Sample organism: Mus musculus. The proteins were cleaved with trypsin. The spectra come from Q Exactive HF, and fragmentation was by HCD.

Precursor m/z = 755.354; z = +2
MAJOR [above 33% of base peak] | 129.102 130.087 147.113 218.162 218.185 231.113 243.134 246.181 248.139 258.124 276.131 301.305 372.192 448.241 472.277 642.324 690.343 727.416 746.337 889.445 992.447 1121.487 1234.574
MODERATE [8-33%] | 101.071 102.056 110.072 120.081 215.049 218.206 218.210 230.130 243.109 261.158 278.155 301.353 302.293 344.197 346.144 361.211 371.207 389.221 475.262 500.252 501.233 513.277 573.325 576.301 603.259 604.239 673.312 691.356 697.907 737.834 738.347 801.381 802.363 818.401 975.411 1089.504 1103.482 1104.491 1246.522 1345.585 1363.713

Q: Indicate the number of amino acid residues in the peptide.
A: 13 residues long.

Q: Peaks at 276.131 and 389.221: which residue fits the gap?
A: gap=113.090; residue=leucine or isoleucine (L/I); residue mass=113.084

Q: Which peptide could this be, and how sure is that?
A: QFLECAQNQSDVK, 99%

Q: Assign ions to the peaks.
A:
- 992.447: y9
- 1121.487: y10
- 248.139: a2
- 1234.574: y11
- 147.113: y1
- 246.181: y2
- 889.445: y8
- 690.343: y6
- 372.192: b3-NH3
- 129.102: y1-H2O
- 276.131: b2
- 243.134: int. LE
- 448.241: y4
- 258.124: b2-H2O
- 130.087: y1-NH3
- 389.221: b3
- 1246.522: b11-H2O
- 818.401: y7
- 120.081: immonium F
- 576.301: y5
- 801.381: y7-NH3
- 673.312: y6-NH3
- 101.071: a1
- 346.144: int. LEC
- 500.252: b4-H2O
- 361.211: y3
- 802.363: b7-H2O
- 102.056: immonium E
- 1345.585: b12-H2O
- 1104.491: y10-H2O+i
- 261.158: int. FL
- 371.207: b3-H2O
- 604.239: b5-NH3
- 603.259: b5-H2O
- 1103.482: y10-H2O
- 501.233: b4-NH3
- 975.411: y9-NH3
- 243.109: int. QN

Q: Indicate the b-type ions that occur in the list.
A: b2 and b3.

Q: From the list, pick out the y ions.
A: y1, y2, y3, y4, y5, y6, y7, y8, y9, y10 and y11.

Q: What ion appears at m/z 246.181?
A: For m/z 246.181, the assignment is y2: the last 2 residues (VK), charge 1+.